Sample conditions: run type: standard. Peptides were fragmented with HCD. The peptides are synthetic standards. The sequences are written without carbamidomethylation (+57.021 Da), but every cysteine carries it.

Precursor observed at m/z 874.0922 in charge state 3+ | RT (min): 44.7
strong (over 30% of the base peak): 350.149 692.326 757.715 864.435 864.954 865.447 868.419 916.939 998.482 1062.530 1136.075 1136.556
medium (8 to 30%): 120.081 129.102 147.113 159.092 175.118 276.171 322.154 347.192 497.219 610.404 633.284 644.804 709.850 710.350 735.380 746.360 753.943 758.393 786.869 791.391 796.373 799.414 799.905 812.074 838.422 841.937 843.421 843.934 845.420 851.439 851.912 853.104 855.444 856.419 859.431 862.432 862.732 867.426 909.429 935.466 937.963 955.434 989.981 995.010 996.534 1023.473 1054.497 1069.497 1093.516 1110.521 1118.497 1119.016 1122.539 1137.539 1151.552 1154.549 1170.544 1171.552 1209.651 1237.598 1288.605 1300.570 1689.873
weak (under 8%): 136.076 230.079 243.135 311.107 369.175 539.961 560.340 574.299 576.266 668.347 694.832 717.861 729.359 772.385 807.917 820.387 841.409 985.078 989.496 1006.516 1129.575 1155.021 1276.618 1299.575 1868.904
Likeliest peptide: WYFKYFLGQVHQNYIGNDAEK (0.99)
Elemental formula: C125H170N30O33
Calculated monoisotopic mass: 2619.2547 Da
Share of listed intensity explained: 43%
Measured neutral mass: 2619.255 Da
Residues the ladder does not order: W1-Y2, G8-V10, N17-D18, A19-E20
Peak annotations: 120.081 [immonium F] | 129.102 [y1-H2O] | 136.076 [immonium Y] | 147.113 [y1] | 159.092 [immonium W] | 322.154 [a2] | 347.192 [y3] | 350.149 [b2] | 497.219 [b3] | 576.266 [y5] | 633.284 [y6] | 644.804 [y11++] | 735.380 [b11++] | 746.360 [y7] | 757.715 [y19+++] | 786.869 [y14++] | 799.414 [b12++] | 843.421 [y15++] | 856.419 [b13++] | 868.419 [parent-NH3+++] | 909.429 [y8] | 916.939 [y16++] | 937.963 [b14++] | 989.981 [y17-NH3++] | 998.482 [y17++] | 1023.473 [y9] | 1062.530 [y18++] | 1136.075 [y19++] | 1137.539 [b18++] | 1151.552 [y10] | 1237.598 [b20++] | 1288.605 [y11]